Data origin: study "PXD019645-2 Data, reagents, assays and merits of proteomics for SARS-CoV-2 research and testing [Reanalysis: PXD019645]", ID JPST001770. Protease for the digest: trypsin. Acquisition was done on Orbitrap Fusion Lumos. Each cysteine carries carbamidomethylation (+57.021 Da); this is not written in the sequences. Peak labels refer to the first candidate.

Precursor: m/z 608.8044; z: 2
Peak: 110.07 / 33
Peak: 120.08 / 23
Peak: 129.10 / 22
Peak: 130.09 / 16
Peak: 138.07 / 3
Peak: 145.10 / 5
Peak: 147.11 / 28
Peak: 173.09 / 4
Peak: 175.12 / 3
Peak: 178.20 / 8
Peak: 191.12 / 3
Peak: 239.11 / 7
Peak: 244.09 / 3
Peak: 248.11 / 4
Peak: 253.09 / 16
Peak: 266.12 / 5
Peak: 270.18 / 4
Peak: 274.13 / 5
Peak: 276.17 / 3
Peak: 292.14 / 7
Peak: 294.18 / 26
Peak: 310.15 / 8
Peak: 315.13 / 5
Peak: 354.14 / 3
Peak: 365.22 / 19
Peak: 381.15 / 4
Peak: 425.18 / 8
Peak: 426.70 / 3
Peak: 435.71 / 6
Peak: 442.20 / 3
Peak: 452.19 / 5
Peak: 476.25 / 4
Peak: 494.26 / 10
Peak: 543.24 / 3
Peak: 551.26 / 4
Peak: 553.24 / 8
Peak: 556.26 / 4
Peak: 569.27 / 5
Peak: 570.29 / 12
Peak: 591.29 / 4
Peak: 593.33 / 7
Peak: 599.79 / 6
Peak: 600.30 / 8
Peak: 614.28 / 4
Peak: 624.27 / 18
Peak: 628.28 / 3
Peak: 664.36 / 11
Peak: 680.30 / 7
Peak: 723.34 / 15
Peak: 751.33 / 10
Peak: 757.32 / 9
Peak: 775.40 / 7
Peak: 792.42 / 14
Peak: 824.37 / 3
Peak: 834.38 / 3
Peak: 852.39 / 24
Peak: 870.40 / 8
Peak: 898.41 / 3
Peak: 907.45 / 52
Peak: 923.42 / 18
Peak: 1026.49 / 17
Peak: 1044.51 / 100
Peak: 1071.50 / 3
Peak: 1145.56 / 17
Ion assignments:
- y9, 1044.51
- y8, 907.45
- imm H, 110.07
- y1, 147.11
- y2, 294.18
- b8, 852.39
- imm F, 120.08
- y1-H2O, 129.10
- y3, 365.22
- b6, 624.27
- b9, 923.42
- y10, 1145.56
- y9-H2O, 1026.49
- int HD, 253.09
- y1-NH3, 130.09
- b7, 723.34
- y7, 792.42
- y6, 664.36
- y4, 494.26
- b5, 553.24
- b3, 310.15
- b4, 425.18
- y7-NH3, 775.40
- y5, 593.33
- int TH, 239.11
- b3-H2O, 292.14
- precursor-H2O^2+, 599.79
- int DQA, 315.13
- a2, 145.10
- int HDQA, 452.19
- b2, 173.09
- int HDQ, 381.15
- y4-H2O, 476.25
- b8^2+, 426.70
- int THD, 354.14
- b8-H2O, 834.38
- int DQ, 244.09
- y2-H2O, 276.17
Ranking:
1) ATHDQAVEAFK [99%]
Mods: none
Precursor mass error: +4.8 ppm
Bonds covered: 10 of 10